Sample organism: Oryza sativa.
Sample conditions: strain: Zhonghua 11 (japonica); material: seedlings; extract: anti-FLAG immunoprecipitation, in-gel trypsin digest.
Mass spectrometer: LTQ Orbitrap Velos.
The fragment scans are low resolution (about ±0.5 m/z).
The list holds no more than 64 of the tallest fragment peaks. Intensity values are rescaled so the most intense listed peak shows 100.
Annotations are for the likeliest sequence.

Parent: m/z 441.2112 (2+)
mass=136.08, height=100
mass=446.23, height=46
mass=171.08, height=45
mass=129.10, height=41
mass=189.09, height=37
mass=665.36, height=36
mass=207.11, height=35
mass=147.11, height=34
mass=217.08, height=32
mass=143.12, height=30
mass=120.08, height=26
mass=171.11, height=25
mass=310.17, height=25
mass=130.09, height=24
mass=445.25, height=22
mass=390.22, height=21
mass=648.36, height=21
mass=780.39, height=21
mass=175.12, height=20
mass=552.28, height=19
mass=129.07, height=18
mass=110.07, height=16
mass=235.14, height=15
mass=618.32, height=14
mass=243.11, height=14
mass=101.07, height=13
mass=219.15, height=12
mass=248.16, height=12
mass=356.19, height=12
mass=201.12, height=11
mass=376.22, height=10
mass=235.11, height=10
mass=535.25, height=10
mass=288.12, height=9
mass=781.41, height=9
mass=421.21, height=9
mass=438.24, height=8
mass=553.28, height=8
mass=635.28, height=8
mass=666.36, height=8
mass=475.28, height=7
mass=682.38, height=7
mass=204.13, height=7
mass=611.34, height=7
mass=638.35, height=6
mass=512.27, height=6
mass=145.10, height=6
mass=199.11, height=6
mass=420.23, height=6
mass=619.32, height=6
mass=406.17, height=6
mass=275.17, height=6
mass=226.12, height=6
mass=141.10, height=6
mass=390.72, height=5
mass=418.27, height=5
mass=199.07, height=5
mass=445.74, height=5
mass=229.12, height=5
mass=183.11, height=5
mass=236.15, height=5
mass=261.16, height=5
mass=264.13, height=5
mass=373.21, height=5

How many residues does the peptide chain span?
Residue count: 7.

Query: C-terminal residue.
Arginine (R)

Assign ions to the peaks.
175.12 is y(1) +R; 288.12 is y(2) +L; 552.28 is y(4) +S[+79.9663]P; 665.36 is y(5) +I; 780.39 is y(6) +D; 390.72 is y(6)²⁺; 217.08 is b(2) +TD; 535.25 is y(4)-NH3; 648.36 is y(5)-NH3; 682.38 is y(6)-H3PO4; 199.11 is b(2)-H2O; 189.09 is a(2); 553.28 is y(4) M+1; 666.36 is y(5) M+1; 781.41 is y(6) M+1

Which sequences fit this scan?
TDIS[+79.9663]PLR (0.98)

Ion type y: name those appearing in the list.
y1, y2, y4, y5 and y6.

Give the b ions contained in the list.
b2.

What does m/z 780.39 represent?
m/z 780.39 is y(6): the last 6 residues (DISPLR), charge 1+.